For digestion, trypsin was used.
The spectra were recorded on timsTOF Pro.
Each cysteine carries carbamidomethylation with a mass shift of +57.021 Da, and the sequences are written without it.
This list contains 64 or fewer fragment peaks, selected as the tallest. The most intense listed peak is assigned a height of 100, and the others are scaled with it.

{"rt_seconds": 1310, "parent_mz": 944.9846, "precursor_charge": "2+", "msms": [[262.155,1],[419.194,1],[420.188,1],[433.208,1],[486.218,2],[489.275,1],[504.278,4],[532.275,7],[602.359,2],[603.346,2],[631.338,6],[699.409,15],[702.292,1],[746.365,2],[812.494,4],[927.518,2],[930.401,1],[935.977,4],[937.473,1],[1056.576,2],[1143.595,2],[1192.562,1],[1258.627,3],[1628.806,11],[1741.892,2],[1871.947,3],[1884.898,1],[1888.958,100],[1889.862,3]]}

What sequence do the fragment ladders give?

The precursor ion (m/z 944.9846, charge 2+) has a neutral mass of 1887.955 Da.

The y ladder begins at 19.018 (water plus a proton) and is read from the C-terminus:
y2 262.155: +243.137 = a gap, perhaps D + K, or R + S
y4 489.275: +227.120 = a gap, perhaps A + R, or L/I + N, or Q + V
y5 602.359: +113.084 = L/I
y6 699.409: +97.050 = P
y7 812.494: +113.085 = L/I
y8 927.518: +115.024 = D
y9 1056.576: +129.058 = E
y10 1143.595: +87.019 = S
y11 1258.627: +115.032 = D
y? 1628.806: +370.179 = an unresolved gap
y? 1741.892: +113.086 = L/I
Subtracting the last y ion from MH+: 147.07 = F

b series (read from the N-terminus; start 1.007, a proton):
b? 433.208: +432.201 = an unresolved gap
b? 532.275: +99.067 = V
b? 631.338: +99.063 = V
b? 746.365: +115.027 = D

From b 433.208, y 1628.806 and the neutral mass: 172.04 = a gap, perhaps D + G

Putting the steps together: FL[gap 172.04]VVDSEDLPL[gap 227.120][gap 243.137]. This is not a full sequence. Each L may be isoleucine.

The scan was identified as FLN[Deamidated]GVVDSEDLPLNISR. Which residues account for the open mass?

172.04 = N[Deamidated]G (calculated 172.048)
227.120 = NI (calculated 227.127)
243.137 = SR (calculated 243.133)
Its calculated mass is 1887.958 Da, and the precursor gives 1887.955.

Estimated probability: 0.95
Matched peaks: y2 = 262.155, y4 = 489.275, y5 = 602.359, y6 = 699.409, y7 = 812.494, y8 = 927.518, y9 = 1056.576, y10 = 1143.595, y11 = 1258.627, y15 = 1628.806, y16 = 1741.892, b4 = 433.208, b5 = 532.275, b6 = 631.338, b7 = 746.365, a5 = 504.278, a6 = 603.346, parent-H2O++ = 935.977, parent = 1888.958